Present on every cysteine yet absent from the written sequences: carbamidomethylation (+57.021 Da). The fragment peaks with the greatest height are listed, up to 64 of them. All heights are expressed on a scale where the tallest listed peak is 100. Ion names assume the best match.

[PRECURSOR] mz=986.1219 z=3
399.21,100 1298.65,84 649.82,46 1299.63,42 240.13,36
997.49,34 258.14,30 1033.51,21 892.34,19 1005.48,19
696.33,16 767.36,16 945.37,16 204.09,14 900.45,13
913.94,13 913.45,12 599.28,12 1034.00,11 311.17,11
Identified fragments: {"y3": 399.21, "y9": 1005.48, "y11": 1298.65, "y11²⁺": 649.82, "y16²⁺": 913.45, "y18²⁺": 997.49, "b3": 258.14, "b10": 892.34, "b3-H2O": 240.13, "b4-H2O": 311.17, "b8-H2O": 599.28, "b11-H2O": 945.37}
Proposed peptide: VASASGGSCDAPAPAPFN(+0.98)HRPGSHLDSHR
Probability: 40%
Measured neutral mass: 2955.344 Da

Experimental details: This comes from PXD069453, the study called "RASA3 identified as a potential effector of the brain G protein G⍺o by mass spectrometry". The sample comes from Mus musculus. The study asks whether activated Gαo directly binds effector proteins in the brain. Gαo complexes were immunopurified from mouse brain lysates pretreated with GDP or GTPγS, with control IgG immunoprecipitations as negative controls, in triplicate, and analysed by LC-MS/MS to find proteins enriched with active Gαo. Recorded for this sample: material: whole brain lysate immunoprecipitate; treatment: control IgG IP; extract: gel plug in-gel tryptic digest. Cleavage enzyme: trypsin. Which instrument? Q Exactive Plus.